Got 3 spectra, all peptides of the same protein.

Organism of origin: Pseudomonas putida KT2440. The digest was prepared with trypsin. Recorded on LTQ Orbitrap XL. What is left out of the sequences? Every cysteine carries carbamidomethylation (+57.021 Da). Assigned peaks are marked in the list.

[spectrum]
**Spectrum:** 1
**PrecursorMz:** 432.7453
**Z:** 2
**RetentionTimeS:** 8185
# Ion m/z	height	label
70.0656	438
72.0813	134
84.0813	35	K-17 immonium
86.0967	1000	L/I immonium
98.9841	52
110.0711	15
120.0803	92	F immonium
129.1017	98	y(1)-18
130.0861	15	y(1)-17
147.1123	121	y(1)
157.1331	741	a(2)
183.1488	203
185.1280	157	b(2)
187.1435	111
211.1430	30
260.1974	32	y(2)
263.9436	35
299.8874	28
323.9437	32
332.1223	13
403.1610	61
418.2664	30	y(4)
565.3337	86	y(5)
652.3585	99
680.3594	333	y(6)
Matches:
  ALDFSALK (very strong, 99%)

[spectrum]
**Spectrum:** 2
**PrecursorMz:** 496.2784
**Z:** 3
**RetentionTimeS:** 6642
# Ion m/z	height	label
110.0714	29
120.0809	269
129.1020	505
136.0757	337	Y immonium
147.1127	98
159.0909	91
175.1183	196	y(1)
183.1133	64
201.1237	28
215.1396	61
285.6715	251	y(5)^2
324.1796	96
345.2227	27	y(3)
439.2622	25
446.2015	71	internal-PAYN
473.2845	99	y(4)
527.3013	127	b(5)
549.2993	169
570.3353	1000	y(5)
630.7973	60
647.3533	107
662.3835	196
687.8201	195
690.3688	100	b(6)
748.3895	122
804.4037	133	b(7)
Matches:
  KMVPAYNLPQAVR (very strong, 99%)

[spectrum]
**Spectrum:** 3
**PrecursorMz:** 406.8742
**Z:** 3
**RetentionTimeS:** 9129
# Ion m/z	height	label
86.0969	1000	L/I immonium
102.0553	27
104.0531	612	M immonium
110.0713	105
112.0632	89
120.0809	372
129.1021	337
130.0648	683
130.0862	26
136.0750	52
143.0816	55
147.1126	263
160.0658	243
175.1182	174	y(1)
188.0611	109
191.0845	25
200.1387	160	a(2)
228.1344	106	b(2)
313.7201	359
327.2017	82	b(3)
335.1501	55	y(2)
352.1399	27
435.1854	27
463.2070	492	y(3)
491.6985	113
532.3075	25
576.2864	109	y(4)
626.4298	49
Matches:
  NLVANMLQCR (very strong, 99%)

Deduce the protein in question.
Long-chain-fatty-acid--CoA ligase (fadD-I, Q88EB7).

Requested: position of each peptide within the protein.
KMVPAYNLPQAVR (174-186), NLVANMLQCR (231-240), ALDFSALK (322-329).

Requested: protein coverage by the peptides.
They account for 31 of the protein's 565 residues (5%).